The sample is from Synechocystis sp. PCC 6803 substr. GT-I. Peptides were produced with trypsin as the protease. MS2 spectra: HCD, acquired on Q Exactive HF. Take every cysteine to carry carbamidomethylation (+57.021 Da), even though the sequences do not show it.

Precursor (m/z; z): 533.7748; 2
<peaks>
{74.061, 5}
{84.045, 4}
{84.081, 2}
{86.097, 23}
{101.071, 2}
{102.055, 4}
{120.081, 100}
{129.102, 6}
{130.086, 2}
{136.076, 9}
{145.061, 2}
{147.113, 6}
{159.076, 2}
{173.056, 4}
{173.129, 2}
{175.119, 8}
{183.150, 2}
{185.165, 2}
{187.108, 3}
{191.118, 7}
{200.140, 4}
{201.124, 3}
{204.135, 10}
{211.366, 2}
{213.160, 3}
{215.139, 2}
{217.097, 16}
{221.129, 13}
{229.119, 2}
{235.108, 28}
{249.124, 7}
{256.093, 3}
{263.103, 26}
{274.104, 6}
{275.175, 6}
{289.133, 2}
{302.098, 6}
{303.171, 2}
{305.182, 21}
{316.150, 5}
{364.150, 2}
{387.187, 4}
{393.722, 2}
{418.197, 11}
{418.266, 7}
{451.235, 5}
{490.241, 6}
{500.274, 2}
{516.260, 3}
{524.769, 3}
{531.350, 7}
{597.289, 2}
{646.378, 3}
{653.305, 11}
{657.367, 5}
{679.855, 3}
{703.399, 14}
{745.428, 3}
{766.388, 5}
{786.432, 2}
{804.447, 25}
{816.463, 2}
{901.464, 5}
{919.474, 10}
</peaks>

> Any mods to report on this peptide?
No, none.

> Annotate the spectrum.
147.113 y1+ +K
204.135 y2+ +G
305.182 y3+ +T
418.266 y4+ +L
531.350 y5+ +L
646.378 y6+ +D
703.399 y7+ +G
804.447 y8+ +T
919.474 y9+ +D
263.103 b2+ +FD
364.150 b3+ +T
129.102 y1-H2O+
130.086 y1-NH3+
187.108 y2-NH3+
786.432 y8-H2O+
393.722 y8-H2O++
901.464 y9-H2O+
451.235 y9-H2O++
235.108 a2+
524.769 p-H2O++
145.061 int. GD-CO
159.076 int. TG
173.056 int. GD
201.124 int. DL-CO
215.139 int. LT
229.119 int. DL
256.093 int. DTG-H2O
274.104 int. DTG
387.187 int. TGDL
74.061 immonium T
84.081 immonium K-NH3
86.097 immonium L/I
120.081 immonium F

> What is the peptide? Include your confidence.
FDTGDLLTGK
Confidence in the match: confident, 99%
Other contenders: -

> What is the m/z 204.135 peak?
m/z 204.135: y2+, the last 2 residues (GK), charge 1+.

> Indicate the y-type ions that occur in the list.
y1, y2, y3, y4, y5, y6, y7, y8 and y9.

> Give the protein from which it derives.
Deoxyribodipyrimidine photo-lyase (phrA, Q55081), residues 446 to 455.